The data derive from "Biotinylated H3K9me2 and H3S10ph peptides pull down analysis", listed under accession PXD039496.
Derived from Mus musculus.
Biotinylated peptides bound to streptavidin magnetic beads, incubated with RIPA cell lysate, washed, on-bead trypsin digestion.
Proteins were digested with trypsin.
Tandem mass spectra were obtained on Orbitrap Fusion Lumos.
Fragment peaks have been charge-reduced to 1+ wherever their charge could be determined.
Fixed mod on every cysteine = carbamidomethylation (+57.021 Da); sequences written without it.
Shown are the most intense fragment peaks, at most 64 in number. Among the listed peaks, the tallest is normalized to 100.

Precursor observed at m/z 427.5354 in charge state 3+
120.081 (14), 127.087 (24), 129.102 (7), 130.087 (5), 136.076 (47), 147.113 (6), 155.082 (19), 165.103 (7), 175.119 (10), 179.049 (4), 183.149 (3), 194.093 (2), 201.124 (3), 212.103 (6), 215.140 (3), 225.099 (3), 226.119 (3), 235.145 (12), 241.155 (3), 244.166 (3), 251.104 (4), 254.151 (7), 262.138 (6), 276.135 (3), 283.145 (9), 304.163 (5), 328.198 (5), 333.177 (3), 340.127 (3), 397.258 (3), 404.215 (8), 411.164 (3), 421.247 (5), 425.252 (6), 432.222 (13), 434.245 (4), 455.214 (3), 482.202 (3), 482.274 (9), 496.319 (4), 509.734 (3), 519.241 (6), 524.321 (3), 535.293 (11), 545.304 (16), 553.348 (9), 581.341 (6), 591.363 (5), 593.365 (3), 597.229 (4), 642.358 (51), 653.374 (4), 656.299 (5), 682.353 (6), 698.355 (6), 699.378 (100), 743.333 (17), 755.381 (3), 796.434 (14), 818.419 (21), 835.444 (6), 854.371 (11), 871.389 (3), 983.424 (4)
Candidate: VYFQSHDAADK
Assignment confidence: high, 99%
Monoisotopic mass: 1279.5833 Da | Precursor mass error: +0.8 ppm | Intensity explained: 26% | Bond coverage: 9 of 10 | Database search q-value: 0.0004 | Termini: one end was not made by the enzyme | Stretches of unproven order: V1-Y2
Labelled peaks: 147.113 -> y1; 262.138 -> y2; 333.177 -> y3; 404.215 -> y4; 519.241 -> y5; 656.299 -> y6; 743.333 -> y7; 871.389 -> y8; 509.734 -> y9++; 129.102 -> y1-H2O; 130.087 -> y1-NH3; 854.371 -> y8-NH3; 235.145 -> a2; 340.127 -> int SHD; 411.164 -> int SHDA; 120.081 -> immonium F; 136.076 -> immonium Y